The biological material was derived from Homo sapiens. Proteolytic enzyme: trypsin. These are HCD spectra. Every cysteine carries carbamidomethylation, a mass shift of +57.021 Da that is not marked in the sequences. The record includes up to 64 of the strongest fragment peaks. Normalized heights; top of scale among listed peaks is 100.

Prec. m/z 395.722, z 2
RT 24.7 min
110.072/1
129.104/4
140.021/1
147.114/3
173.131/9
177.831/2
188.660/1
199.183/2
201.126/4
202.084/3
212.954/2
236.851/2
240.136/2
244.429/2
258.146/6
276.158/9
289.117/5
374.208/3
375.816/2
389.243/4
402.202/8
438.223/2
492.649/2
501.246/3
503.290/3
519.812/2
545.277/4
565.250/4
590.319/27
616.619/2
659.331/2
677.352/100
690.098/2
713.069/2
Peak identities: 129.104 (y1-H2O+) | 147.114 (y1+) | 173.131 (a2+) | 201.126 (b2+) | 202.084 (internal-SN) | 258.146 (y2-H2O+) | 276.158 (y2+) | 289.117 (internal-SSN) | 374.208 (a4+) | 389.243 (y3+) | 402.202 (b4+) | 503.290 (y4+) | 590.319 (y5+) | 677.352 (y6+)
Matches:
  ISSNIQ(+0.98)K [0.75]
  LSSNIEK [0.20]
More than one sequence is compatible with the scan.
Measured neutral mass: 789.429 Da